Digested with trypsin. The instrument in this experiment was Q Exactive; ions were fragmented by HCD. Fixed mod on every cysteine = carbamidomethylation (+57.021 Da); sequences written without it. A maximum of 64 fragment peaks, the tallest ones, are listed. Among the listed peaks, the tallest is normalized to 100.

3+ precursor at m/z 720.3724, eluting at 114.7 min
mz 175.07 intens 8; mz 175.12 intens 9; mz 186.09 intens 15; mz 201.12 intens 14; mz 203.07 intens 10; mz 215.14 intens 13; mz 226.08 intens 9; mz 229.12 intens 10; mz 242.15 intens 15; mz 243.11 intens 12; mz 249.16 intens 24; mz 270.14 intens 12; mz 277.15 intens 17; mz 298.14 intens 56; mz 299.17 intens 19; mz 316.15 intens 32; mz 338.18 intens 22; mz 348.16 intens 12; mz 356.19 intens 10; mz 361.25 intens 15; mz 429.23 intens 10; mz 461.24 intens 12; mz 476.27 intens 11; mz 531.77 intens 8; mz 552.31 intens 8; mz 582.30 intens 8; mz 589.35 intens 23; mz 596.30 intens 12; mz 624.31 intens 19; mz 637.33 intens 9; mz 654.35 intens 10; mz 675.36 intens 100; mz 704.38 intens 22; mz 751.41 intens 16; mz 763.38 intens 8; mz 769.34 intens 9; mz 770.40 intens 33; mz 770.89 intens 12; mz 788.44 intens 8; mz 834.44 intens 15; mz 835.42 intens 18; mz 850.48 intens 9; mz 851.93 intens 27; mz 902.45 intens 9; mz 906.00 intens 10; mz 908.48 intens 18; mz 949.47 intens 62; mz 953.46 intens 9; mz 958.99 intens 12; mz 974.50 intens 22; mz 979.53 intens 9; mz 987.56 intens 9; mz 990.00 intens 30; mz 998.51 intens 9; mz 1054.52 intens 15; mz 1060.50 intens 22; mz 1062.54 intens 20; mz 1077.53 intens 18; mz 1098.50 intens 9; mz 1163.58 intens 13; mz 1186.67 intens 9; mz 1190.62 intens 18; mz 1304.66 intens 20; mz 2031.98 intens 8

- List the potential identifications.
  1) DSILGQLQNLQNMDLDTIK | 0.99

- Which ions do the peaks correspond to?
  a2+ (175.07); b2+ (203.07); b3-H2O+ (298.14); internal LGQ (299.17); b3+ (316.15); internal LQN (356.19); y3+ (361.25); b4+ (429.23); y4+ (476.27); y5+ (589.35); b6-H2O+ (596.30); y6+ (704.38); y7+ (835.42); y8+ (949.47); y9-NH3+ (1060.50); y9+ (1077.53); y10+ (1190.62); y11+ (1304.66)

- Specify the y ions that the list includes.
  y3, y4, y5, y6, y7, y8, y9, y10 and y11.